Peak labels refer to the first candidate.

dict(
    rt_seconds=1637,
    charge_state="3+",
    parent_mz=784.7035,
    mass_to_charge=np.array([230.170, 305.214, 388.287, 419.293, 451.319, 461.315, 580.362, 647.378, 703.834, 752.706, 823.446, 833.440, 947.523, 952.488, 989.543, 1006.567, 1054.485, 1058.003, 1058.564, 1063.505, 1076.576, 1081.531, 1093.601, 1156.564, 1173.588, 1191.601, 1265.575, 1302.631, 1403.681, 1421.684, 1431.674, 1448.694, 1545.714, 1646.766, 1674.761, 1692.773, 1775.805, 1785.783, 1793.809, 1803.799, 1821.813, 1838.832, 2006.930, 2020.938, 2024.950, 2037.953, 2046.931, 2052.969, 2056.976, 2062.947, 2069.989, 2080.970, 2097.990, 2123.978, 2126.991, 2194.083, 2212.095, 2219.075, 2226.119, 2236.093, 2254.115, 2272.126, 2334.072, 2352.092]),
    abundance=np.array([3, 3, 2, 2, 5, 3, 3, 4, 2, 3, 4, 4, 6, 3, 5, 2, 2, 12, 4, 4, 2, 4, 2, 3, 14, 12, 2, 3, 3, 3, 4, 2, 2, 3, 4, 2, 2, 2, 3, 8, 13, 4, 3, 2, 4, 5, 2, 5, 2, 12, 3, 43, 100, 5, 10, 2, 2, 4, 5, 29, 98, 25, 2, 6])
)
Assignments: y1 = 451.32 | y2 = 580.36 | y4 = 823.45 | y5 = 952.49 | y6 = 1081.53 | b1 = 461.32 | b3 = 647.38 | b5 = 833.44 | b6 = 989.54 | y8-H3PO4 = 1265.58 | y9-H3PO4 = 1421.68 | y13-H3PO4 = 1793.81 | b7-H3PO4 = 1058.56 | b8-H3PO4 = 1173.59 | b9-H3PO4 = 1302.63 | b10-H3PO4 = 1431.67 | b11-H3PO4 = 1545.71 | b12-H3PO4 = 1674.76 | b13-H3PO4 = 1803.80 | parent = 2352.09 | intact tag = 305.21
Rank 1: (tmtpro)-RGEGERS(ph)DEENEEK(tmtpro) 99%
PTMs: a TMTpro tag on the N-terminus, phosphorylation on S7 and a TMTpro tag on K14 | Monoisotopic mass: 2351.0888 Da | Explained intensity: 17% | Taxon: Mus musculus

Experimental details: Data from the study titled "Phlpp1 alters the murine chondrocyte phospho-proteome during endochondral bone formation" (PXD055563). The sample was prepared from Mus musculus. Sample conditions: material: chondrocytes; extract: phosphopeptide enriched (Fe-NTA); fraction: 03. Enzymatic digestion was performed using trypsin. Data acquired on Orbitrap Fusion Lumos.